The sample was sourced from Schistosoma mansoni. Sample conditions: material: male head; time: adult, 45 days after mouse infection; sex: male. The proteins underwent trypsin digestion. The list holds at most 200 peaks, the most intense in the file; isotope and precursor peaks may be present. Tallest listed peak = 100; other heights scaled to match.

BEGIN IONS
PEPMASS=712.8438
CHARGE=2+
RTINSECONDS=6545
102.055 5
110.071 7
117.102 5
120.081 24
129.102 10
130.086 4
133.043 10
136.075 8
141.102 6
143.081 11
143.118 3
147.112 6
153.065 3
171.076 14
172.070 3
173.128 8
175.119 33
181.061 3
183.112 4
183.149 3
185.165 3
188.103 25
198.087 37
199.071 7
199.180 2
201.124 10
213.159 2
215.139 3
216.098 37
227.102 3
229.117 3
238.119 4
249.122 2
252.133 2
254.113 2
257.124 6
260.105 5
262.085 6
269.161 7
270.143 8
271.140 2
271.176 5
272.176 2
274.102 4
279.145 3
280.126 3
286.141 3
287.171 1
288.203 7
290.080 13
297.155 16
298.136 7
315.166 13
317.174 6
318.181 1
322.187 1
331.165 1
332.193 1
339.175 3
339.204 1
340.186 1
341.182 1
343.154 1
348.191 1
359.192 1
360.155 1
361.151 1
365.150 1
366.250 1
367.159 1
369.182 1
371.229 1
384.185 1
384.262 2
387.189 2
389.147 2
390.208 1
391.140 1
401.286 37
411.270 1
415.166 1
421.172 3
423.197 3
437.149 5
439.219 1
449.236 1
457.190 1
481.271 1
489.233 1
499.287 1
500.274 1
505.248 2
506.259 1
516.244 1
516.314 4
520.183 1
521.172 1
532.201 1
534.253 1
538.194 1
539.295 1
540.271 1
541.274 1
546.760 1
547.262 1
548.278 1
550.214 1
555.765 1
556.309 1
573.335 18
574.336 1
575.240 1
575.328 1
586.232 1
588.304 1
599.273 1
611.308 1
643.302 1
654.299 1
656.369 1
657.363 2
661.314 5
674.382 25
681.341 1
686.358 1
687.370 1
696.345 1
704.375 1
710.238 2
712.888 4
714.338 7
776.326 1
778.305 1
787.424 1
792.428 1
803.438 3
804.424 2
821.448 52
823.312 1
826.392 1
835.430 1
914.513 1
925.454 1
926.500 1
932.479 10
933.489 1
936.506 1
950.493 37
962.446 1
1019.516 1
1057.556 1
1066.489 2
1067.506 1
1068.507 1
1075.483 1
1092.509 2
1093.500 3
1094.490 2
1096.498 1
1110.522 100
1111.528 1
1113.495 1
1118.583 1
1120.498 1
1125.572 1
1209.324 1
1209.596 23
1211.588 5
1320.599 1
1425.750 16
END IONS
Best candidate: NTVC(cam)EFTGDILR, 0.99
PTMs: carbamidomethylation on C4
Formula: C60H97N17O21S
Mass error: -2.5 ppm
Share of listed intensity explained: 71%
Backbone bonds with an ion: 10 of 11
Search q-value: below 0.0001
Protein match: Vacuolar proton pump subunit B (G4LWA8)
Taxon: Schistosoma mansoni
Assigned peaks: y9 = 1110.522, y7 = 821.448, b2 = 216.098, b2-18 = 198.087, y8 = 950.493, y3 = 401.286, y1 = 175.119, a2 = 188.103, y6 = 674.382, imm F = 120.081, y10 = 1209.596, y5 = 573.335, b3-18 = 297.155, C(cam)E internal = 290.080, b3 = 315.166, imm C(cam) = 133.043, TV internal = 201.124, y8-18 = 932.479, TV-28 internal = 173.128, b3-17 = 298.136, y2 = 288.203, b2-17 = 199.071, C(cam)E-28 internal = 262.085, C(cam)EF internal = 437.149, y2-17 = 271.176, VC(cam) internal = 260.105, imm E = 102.055, TGD internal = 274.102, y4 = 516.314, TV-18 internal = 183.112, y9-17 = 1093.500, FTGD internal = 421.172, DI internal = 229.117, GDI internal = 286.141, y7-18 = 803.438, FT internal = 249.122, y7-17 = 804.424, VC(cam)E internal = 389.147, y9-18 = 1092.509, TGDI internal = 387.189, y3-17 = 384.262, y4-17 = 499.287, a3 = 287.171, y6-18 = 656.369, y9 isotope = 1111.528, C(cam)EFT internal = 538.194, y8-18 isotope = 933.489, y5-17 = 556.309, y9(2+) = 555.765, TVC(cam) internal = 361.151, y9-18(2+) = 546.760, y5 isotope = 574.336, b4-18 = 457.190, b5-18 = 586.232